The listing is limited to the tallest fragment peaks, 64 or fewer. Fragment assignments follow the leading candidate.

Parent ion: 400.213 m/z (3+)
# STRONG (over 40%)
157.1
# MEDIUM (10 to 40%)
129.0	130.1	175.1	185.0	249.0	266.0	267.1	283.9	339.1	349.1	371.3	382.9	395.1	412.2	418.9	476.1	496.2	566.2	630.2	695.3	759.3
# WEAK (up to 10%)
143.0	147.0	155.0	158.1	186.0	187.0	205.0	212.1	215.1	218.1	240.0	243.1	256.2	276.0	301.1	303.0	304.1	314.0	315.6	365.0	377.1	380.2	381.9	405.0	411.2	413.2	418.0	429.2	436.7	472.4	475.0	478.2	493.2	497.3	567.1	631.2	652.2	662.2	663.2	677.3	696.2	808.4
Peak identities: {"y1": 147.0, "y2": 218.1, "y3": 365.0, "y4": 493.2, "y5": 630.2, "y5²⁺": 315.6, "y6": 759.3, "y6²⁺": 380.2, "y7²⁺": 436.7, "y8²⁺": 472.4, "y9³⁺": 339.1, "b2": 185.0, "b3": 256.2, "y4-NH3": 476.1, "a2": 157.1, "y5 13C": 631.2}
Best candidate: ALAAIEHQM(ox)AK, 99%
PTMs: oxidation on M9 | Chemical formula: C51H87N15O16S | Calculated monoisotopic mass: 1197.6176 Da | Intensity explained: 37% | Bond coverage: 9 of 10 | Protein: Gap junction alpha-4 protein (Gja4, P28235) | Organism: Mus musculus | Measured neutral mass: 1197.617 Da | Residues the ladder does not order: A1-L2

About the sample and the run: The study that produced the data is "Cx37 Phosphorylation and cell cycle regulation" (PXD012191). Sample source (organism): Mus musculus. Cx37 immunoprecipitated (anti-V5 or anti-Cx37), SDS-PAGE, Coomassie band excised, in-gel trypsin digestion, C18 desalting; nanoLC on 50 cm EASY-Spray C18, positive ESI, Orbitrap Fusion Lumos MS/MS. Sample conditions: strain: iRin37-WT (rat insulinoma cell line); material: cells, immunoprecipitated Cx37 gel band; genotype: doxycycline-inducible wild type Cx37; time: 24 h doxycycline induction; extract: Cx37 immunoprecipitation, in-gel trypsin digest. Which instrument? Orbitrap Fusion Lumos. MS2 resolution: low (0.5 m/z tolerance).